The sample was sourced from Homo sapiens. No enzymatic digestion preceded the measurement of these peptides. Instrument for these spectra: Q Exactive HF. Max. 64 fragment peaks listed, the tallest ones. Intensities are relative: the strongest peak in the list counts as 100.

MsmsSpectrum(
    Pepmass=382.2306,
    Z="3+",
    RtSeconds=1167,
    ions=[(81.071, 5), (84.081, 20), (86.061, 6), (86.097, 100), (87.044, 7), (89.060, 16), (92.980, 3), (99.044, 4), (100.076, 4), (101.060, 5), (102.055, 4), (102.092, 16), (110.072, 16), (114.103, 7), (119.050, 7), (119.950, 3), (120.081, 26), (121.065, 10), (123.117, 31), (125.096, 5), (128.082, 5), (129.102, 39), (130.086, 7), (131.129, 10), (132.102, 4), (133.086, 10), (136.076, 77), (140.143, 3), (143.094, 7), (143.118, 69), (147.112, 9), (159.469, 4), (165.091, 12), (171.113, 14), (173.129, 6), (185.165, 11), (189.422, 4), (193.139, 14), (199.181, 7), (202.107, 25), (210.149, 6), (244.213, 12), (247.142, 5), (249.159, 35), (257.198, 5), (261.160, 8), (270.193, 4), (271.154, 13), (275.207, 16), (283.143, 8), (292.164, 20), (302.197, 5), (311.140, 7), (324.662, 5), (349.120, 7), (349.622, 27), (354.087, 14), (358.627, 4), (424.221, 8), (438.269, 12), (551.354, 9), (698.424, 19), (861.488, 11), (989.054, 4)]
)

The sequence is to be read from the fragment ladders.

For precursor m/z 382.2306 and charge 3+: neutral mass 1143.670 Da.

y ladder, starting at 19.018 for water plus a proton, read from the C-terminus:
y1 147.112: +128.094 = K
y2 275.207: +128.095 = K
y3 438.269: +163.062 = Y
y4 551.354: +113.085 = L/I
y5 698.424: +147.070 = F
y6 861.488: +163.064 = Y
Delta mass, final y ion to intact peptide (MH+): 283.19 = a stretch that the mass alone does not identify

Partial sequence: [283.19 Da]YFLYKK. Read L as L or I.

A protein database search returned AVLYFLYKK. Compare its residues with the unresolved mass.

Gap 283.19 -> AVL (283.190)
Its calculated mass is 1143.669 Da, and the precursor gives 1143.670.

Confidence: 99%
Fragment matches:
147.11 y1
275.21 y2
438.27 y3
551.35 y4
698.42 y5
861.49 y6
171.11 b2
129.10 y1-H2O
130.09 y1-NH3
257.20 y2-H2O
143.12 a2
261.16 internal FL
283.14 internal YF-CO
292.16 internal YK
311.14 internal YF
424.22 internal LYF
84.08 imm K-NH3
86.10 imm L/I
120.08 imm F
136.08 imm Y